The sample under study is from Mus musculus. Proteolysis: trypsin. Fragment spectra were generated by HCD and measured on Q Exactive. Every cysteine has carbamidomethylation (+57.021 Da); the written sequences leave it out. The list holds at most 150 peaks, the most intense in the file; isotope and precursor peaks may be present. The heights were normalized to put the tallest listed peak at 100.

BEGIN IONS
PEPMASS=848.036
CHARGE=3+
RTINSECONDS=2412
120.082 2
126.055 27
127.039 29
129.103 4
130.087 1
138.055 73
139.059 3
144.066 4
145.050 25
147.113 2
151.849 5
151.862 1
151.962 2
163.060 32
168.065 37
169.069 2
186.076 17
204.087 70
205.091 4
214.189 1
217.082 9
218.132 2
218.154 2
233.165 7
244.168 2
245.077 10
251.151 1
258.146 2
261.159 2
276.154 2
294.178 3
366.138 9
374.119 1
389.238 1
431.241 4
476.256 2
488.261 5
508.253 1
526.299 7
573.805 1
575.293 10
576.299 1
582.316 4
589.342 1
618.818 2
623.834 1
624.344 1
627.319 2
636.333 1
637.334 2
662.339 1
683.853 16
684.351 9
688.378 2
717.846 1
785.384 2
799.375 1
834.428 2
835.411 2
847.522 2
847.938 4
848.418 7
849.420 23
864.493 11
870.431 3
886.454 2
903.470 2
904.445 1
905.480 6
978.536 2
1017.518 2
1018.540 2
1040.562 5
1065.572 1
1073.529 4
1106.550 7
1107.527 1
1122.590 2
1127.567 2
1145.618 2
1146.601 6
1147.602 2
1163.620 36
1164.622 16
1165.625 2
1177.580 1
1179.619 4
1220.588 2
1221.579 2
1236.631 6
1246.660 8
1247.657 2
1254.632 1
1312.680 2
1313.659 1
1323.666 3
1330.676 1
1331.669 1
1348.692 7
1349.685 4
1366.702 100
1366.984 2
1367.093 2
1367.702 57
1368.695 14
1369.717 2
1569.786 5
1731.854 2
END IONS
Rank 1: IFTN(HexNAc2Hex6)ISGHFK, fairly high
Modifications: an N-glycan of composition HexNAc2Hex6 on N4; Elemental formula: C107H168N16O54; Calculated mass: 2541.0892 Da; Matched intensity: 62%; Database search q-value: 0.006; Protein match: Mucin-2 (Fcgbpl1, E9PVG8); Location: 649-658; Taxon: Mus musculus; Stretches of unproven order: I1-F2, T3-N4
Peak annotations: 120.082: F immonium | 129.103: y1-H2O | 130.087: y1-NH3 | 138.055: HexNAc fragment oxonium | 139.059: HexNAc fragment oxonium iso1 | 144.066: HexNAc fragment oxonium | 147.113: y1 | 168.065: HexNAc-2H2O oxonium | 169.069: HexNAc-2H2O oxonium iso1 | 186.076: HexNAc-H2O oxonium | 204.087: HexNAc oxonium | 205.091: HexNAc oxonium iso1 | 233.165: a2 | 258.146: int ISG | 261.159: b2 | 294.178: y2 | 366.138: HexHexNAc oxonium | 431.241: y3 | 476.256: b4 | 488.261: y4 | 575.293: y5 | 576.299: y5 iso1 | 582.316: Y0++ | 589.342: b5 | 683.853: Y1++ | 684.351: Y1++ iso1 | 688.378: y6 | 785.384: y7-NH3 | 886.454: y8-NH3 | 903.470: y8 | 1017.518: b9 | 1163.620: Y0 | 1164.622: Y0 iso1 | 1165.625: Y0 iso2 | 1366.702: Y1 | 1367.702: Y1 iso1 | 1368.695: Y1 iso2 | 1569.786: Y2 | 1731.854: Y3